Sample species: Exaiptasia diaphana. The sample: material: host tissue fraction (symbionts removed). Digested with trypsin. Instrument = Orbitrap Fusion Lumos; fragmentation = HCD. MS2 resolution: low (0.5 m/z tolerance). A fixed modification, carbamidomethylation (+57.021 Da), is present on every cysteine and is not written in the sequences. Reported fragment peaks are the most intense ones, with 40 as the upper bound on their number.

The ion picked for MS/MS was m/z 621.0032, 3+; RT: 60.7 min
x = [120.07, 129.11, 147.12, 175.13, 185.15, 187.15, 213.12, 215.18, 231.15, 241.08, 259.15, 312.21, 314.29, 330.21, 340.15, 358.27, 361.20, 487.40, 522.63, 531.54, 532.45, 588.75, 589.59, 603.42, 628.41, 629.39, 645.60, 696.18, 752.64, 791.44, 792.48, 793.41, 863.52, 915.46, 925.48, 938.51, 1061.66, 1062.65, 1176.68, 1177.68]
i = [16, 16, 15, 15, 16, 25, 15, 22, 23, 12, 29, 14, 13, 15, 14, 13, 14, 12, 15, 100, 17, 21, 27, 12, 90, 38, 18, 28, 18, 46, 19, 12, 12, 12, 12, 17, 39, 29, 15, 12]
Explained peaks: 147.12: y1 +K | 487.40: y4 +KIV | 863.52: y7 +NFD | 1061.66: y9 +PT | 531.54: y9(2+) | 1176.68: y10 +D | 588.75: y10(2+) | 645.60: y11(2+) +L | 696.18: y12(2+) +T | 752.64: y13(2+) +L | 259.15: b2 +EE | 358.27: b3 +V | 129.11: y1-H2O | 241.08: b2-H2O | 340.15: b3-H2O | 231.15: a2 | 330.21: a3 | 120.07: imm F | 1062.65: y9 13C | 1177.68: y10 13C
Matches:
- EEVLTLDPTNFDKIVK (high)
Modifications: none
Error: -0.1 ppm
Backbone bonds with an ion: 9 of 15
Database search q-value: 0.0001
From protein: protein disulfide-isomerase (A0A913Y074)
Position in protein: 144-159
Taxon: Exaiptasia diaphana
Order not shown by the fragments: P8-T9, N10-D12, K13-V15